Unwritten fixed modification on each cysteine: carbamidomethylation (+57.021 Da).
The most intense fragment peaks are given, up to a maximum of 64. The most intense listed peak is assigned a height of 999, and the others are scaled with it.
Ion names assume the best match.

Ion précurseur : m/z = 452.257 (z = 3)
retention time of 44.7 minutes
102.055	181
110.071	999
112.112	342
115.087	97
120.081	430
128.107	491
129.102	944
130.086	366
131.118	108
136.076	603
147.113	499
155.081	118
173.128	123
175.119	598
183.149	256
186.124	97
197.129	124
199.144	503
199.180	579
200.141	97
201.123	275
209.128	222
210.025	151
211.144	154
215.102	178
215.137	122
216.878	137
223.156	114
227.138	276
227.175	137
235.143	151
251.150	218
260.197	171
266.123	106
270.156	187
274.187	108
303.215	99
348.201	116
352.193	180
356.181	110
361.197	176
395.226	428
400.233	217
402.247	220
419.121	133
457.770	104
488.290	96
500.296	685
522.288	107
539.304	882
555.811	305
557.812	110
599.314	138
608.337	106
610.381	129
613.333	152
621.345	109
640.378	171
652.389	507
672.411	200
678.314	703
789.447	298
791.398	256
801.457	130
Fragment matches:
m/z 175.119: y1
m/z 274.187: y2
m/z 402.247: y3
m/z 539.304: y4
m/z 270.156: y4^2
m/z 652.389: y5
m/z 789.447: y6
m/z 395.226: y6^2
m/z 500.296: y8^2
m/z 608.337: y10^2
m/z 227.138: b2
m/z 356.181: b3
m/z 352.193: b6^2
m/z 555.811: y9-18^2
m/z 209.128: b2-18
m/z 112.112: a1
m/z 199.144: a2
m/z 183.149: int. PL-28
m/z 211.144: int. PL
m/z 223.156: int. LH-28
m/z 251.150: int. LH
m/z 266.123: int. HQ
m/z 348.201: int. PLH
m/z 102.055: Imm-E
m/z 110.071: Imm-H
Suggested sequence: (+26)-ISEPLHIHQVR
Assignment confidence: 85%
Next best: none close
Modified residues: an acetaldehyde adduct on the N-terminus | Calculated monoisotopic mass: 1353.7517 Da | Bonds covered: 9 of 10 | Protein: Acyl-coenzyme A thioesterase 9, mitochondrial (Acot9, Q9R0X4) | Organism: Mus musculus | Measured neutral mass: 1353.749 Da | Stretches of unproven order: P4-L5

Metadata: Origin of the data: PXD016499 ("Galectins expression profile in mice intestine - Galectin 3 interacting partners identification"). The sample comes from Mus musculus. Sample details: strain: C57BL/6; material: jejunum enterocytes. The protease used was trypsin. The fragments were produced by HCD.